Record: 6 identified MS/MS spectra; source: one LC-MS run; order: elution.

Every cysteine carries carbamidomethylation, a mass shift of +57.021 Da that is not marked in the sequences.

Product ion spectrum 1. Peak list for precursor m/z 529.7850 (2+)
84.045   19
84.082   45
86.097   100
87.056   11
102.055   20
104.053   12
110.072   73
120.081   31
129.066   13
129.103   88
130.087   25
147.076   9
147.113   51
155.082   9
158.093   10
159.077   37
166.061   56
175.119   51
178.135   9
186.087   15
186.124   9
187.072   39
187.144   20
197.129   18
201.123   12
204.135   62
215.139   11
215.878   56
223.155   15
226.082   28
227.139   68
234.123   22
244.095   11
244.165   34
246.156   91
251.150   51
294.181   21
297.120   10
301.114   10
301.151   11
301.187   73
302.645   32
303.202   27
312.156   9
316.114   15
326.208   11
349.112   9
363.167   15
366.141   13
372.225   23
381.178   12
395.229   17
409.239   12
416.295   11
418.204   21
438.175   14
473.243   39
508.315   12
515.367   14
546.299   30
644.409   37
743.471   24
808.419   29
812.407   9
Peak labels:
- y1 +K, 147.113
- y2 +F, 294.181
- y3 +T, 395.229
- y4 +I, 508.315
- y7 +NAD, 808.419
- y8++ +H, 473.243
- b2 +IH, 251.150
- y1-H2O, 129.103
- y1-NH3, 130.087
- a2, 223.155
- internal NAD, 301.114
- internal HNAD, 438.175
- K-NH3 immonium, 84.082
- L/I immonium, 86.097
- N immonium, 87.056
- H immonium, 110.072
- F immonium, 120.081
Proposed sequence: IHNADITFK [secure]
Modified residues: none; Formula: C48H75N13O14; Residues the ladder does not order: N3-D5
Probable second peptide in the scan: DAEVEVLKR, 2+, precursor 529.80. Ions: y1 175.119, b2 187.072, b3 316.114, y3 416.295, y4 515.367, y5 644.409

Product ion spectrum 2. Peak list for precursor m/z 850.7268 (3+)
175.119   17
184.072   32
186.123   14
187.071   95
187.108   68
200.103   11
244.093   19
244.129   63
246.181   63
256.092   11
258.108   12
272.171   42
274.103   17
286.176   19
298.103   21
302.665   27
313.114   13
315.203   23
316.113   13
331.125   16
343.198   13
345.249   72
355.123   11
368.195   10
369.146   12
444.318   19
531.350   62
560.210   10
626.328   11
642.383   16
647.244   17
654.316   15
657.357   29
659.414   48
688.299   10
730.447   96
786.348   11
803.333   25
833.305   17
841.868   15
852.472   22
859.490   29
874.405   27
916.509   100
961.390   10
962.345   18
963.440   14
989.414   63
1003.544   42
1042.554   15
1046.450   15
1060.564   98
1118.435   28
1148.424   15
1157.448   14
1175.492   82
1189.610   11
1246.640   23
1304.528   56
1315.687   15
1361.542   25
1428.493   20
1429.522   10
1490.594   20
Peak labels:
- y2 +VK, 246.181
- y3 +V, 345.249
- y4 +V, 444.318
- y5 +S, 531.350
- y6 +Q, 659.414
- y7 +A, 730.447
- y8 +E, 859.490
- y9 +G, 916.509
- y10 +S, 1003.544
- y11 +G, 1060.564
- y12 +E, 1189.610
- y13 +G, 1246.640
- b2 +SV, 187.108
- b3 +G, 244.129
- b4 +V, 343.198
- b7 +SSH, 654.316
- b9 +GY, 874.405
- b11 +DG, 1046.450
- b12 +E, 1175.492
- b13 +E, 1304.528
- b14 +G, 1361.542
- b15 +E, 1490.594
- y6-NH3, 642.383
- y11-H2O, 1042.554
- a4, 315.203
- a7, 626.328
- internal GE, 187.071
- internal AQ, 200.103
- internal GEG, 244.093
- internal EGS-H2O, 256.092
- internal GEA, 258.108
- internal EGS, 274.103
- internal SVV, 286.176
- internal GEE-H2O, 298.103
- internal GEE, 316.113
- internal GEGS, 331.125
Proposed sequence: SVGVSSHGYDGEEGEGSGEAQSVVVK [secure]
Modified residues: none; Formula: C105H164N30O44; Residues the ladder does not order: S1-V2, S5-H7, G8-Y9, D10-G11, V25-K26

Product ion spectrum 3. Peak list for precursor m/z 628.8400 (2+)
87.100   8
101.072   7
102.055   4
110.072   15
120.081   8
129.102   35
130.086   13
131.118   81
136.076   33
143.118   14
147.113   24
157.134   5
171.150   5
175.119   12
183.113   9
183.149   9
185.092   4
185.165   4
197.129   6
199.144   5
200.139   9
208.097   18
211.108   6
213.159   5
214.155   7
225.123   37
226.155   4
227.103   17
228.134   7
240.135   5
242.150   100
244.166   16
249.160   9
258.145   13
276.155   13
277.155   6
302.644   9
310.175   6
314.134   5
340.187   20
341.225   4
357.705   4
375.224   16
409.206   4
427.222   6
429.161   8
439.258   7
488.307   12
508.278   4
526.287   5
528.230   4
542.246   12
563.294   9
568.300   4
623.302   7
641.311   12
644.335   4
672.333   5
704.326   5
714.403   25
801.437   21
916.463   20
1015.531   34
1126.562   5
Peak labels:
- y1 +K, 147.113
- y2 +E, 276.155
- y3 +V, 375.224
- y4 +L, 488.307
- y6 +PE, 714.403
- y6++, 357.705
- y7 +S, 801.437
- y8 +D, 916.463
- y9 +V, 1015.531
- b2 +LQ, 242.150
- y1-H2O, 129.102
- y1-NH3, 130.086
- y2-H2O, 258.145
- y10-NH3, 1126.562
- y10-H2O++, 563.294
- b2-NH3, 225.123
- b6-NH3, 623.302
- a2, 214.155
- internal SP, 185.092
- internal LV-CO, 185.165
- internal QV-CO, 200.139
- internal LV, 213.159
- internal PE, 227.103
- internal QV, 228.134
- internal SPE, 314.134
- internal PEL, 340.187
- internal SPEL, 427.222
- internal DSPE, 429.161
- internal PELV, 439.258
- internal PELVE, 568.300
- Q immonium, 101.072
- E immonium, 102.055
Proposed sequence: LQVDSPELVEK [secure]
Modified residues: none; Formula: C55H93N13O20; Residues the ladder does not order: L1-Q2, P6-E7

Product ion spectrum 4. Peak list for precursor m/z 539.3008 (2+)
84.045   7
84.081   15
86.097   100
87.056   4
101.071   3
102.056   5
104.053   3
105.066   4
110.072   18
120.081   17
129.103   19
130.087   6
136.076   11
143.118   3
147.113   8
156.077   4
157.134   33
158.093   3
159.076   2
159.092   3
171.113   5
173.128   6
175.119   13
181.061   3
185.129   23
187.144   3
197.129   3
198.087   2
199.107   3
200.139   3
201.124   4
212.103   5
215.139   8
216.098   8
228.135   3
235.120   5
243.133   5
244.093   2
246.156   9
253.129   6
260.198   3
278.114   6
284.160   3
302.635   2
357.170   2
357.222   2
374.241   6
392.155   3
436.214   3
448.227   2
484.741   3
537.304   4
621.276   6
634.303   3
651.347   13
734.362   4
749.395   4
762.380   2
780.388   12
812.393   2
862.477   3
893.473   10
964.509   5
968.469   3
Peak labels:
- y1 +K, 147.113
- y2 +L, 260.198
- y3 +N, 374.241
- y4 +Y, 537.304
- y5 +N, 651.347
- y6 +E, 780.388
- y7 +L, 893.473
- y8 +A, 964.509
- b2 +LA, 185.129
- y1-H2O, 129.103
- y1-NH3, 130.087
- y6-H2O, 762.380
- a2, 157.134
- internal NL-CO, 200.139
- internal LE-CO, 215.139
- internal EN-CO, 216.098
- internal NL, 228.135
- internal LE, 243.133
- internal EN, 244.093
- internal NY, 278.114
- internal NYN, 392.155
- E-H2O immonium, 84.045
- K-NH3 immonium, 84.081
- L/I immonium, 86.097
- N immonium, 87.056
- E immonium, 102.056
- Y immonium, 136.076
Proposed sequence: LALENYNLK [secure]
Modified residues: none; Formula: C49H80N12O15; Residues the ladder does not order: none

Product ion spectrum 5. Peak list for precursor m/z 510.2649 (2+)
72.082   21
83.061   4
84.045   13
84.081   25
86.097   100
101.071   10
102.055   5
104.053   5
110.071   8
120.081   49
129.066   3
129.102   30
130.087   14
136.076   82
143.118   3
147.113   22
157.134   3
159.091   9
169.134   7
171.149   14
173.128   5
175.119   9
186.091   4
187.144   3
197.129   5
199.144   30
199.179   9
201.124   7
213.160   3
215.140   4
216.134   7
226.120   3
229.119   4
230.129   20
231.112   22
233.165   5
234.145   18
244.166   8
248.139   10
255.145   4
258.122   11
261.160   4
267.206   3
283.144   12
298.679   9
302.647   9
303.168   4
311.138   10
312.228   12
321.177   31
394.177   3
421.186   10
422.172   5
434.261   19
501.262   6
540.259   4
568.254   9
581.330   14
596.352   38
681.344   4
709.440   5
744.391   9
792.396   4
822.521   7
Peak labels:
- y1 +K, 147.113
- y2 +S, 234.145
- y3 +S, 321.177
- y4 +L, 434.261
- y5 +F, 581.330
- y6 +Y, 744.391
- y1-H2O, 129.102
- y1-NH3, 130.087
- y2-H2O, 216.134
- y3-H2O, 303.168
- b2-H2O, 258.122
- b3-H2O, 421.186
- b3-NH3, 422.172
- b4-H2O, 568.254
- b5-H2O, 681.344
- a1, 101.071
- a2, 248.139
- p-H2O++, 501.262
- internal LS-CO, 173.128
- internal LS, 201.124
- internal FL-CO, 233.165
- internal FL, 261.160
- internal FY-CO, 283.144
- internal FY, 311.138
- Q-NH3 immonium, 84.045
- K-NH3 immonium, 84.081
- L/I immonium, 86.097
- F immonium, 120.081
- Y immonium, 136.076
Proposed sequence: QFYFLSSK [secure]
Modified residues: none; Formula: C50H70N10O13; Residues the ladder does not order: Q1-F2
Probable second peptide in the scan: VVIIPAGVPR, 2+, precursor 510.83. Ions: y1 175.119, b2 199.144, b3 312.228, y6 596.352, y7 709.440, y8 822.521

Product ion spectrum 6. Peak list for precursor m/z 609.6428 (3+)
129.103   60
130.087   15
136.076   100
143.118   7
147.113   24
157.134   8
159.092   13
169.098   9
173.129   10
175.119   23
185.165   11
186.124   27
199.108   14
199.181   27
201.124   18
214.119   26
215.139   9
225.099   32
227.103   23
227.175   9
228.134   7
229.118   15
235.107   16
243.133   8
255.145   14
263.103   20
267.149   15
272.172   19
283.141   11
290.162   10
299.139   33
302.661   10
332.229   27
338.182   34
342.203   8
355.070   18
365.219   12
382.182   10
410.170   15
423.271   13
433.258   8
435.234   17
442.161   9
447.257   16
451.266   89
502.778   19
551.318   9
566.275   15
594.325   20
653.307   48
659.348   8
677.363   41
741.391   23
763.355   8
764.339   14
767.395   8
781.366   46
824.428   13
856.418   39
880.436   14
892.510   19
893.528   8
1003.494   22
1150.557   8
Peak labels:
- y1 +K, 147.113
- y3 +GK, 332.229
- y4 +D, 447.257
- y5 +F, 594.325
- y6 +F, 741.391
- y7 +D, 856.418
- y8 +F, 1003.494
- y9 +F, 1150.557
- b2 +HS, 225.099
- b3 +I, 338.182
- b4 +I, 451.266
- b6 +PE, 677.363
- b7 +F, 824.428
- y1-H2O, 129.103
- y1-NH3, 130.087
- b4-H2O, 433.258
- b6-H2O, 659.348
- a4, 423.271
- internal FFD, 410.170
Proposed sequence: HSIIPEFFDFFDGKK [secure]
Modified residues: none; Formula: C89H123N19O23; Residues the ladder does not order: H1-S2, P5-E6, G13-K14

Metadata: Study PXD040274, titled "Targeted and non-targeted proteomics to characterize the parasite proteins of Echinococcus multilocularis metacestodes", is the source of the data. Sample source (organism): Echinococcus multilocularis. Conditions of this sample: material: metacestode vesicle tissue; method: nanoLC C18, Q Exactive, data-dependent label-free. Enzyme used for proteolysis: trypsin. Fragmentation used: HCD.